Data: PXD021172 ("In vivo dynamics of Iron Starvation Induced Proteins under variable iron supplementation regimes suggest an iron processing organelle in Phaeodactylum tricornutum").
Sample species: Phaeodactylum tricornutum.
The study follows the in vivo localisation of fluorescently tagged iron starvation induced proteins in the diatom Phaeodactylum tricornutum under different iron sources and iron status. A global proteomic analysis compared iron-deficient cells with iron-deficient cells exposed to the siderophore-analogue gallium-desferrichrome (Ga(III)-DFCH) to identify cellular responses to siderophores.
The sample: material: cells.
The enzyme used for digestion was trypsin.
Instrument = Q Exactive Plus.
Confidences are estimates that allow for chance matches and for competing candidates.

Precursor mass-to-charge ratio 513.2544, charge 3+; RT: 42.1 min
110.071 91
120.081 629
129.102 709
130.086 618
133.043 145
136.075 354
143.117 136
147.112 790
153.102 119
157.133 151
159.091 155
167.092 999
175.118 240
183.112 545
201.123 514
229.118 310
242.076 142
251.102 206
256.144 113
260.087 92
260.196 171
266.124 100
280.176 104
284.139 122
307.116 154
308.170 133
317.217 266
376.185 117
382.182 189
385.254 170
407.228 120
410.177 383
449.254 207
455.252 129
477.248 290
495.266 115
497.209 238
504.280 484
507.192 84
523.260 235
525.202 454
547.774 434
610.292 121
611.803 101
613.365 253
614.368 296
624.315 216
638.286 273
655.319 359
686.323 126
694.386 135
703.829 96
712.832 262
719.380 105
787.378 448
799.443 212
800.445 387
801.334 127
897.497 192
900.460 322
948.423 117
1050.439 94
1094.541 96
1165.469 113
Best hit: LDSGAH(cam)IYFC(cam)GLK
Confidence: 90%
Mods: carbamidomethylation on H6 and carbamidomethylation on C10
Calculated mass: 1536.7395 Da
Error: +1.2 ppm
Protein's organism: Phaeodactylum tricornutum
Neutral mass: 1536.741 Da
Peak annotations: immonium H (110.071); immonium F (120.081); y1-18 (129.102); y1-17 (130.086); immonium C(cam) (133.043); immonium Y (136.075); y1 (147.112); a2 (201.123); b2 (229.118); int DSG-18 (242.076); int DSG (260.087); y2 (260.196); int AH(cam) (266.124); int H(cam)I-28 (280.176); int H(cam)I (308.170); y3 (317.217); b7(2+) (376.185); int SGAH(cam) (410.177); y4 (477.248); y8(2+) (547.774); a6 (610.292); y10(2+) (611.803); y5 (624.315); b6 (638.286); y11(2+) (655.319); y12-18(2+) (703.829); y12(2+) (712.832); y6 (787.378); y7 (900.460); y8 (1094.541)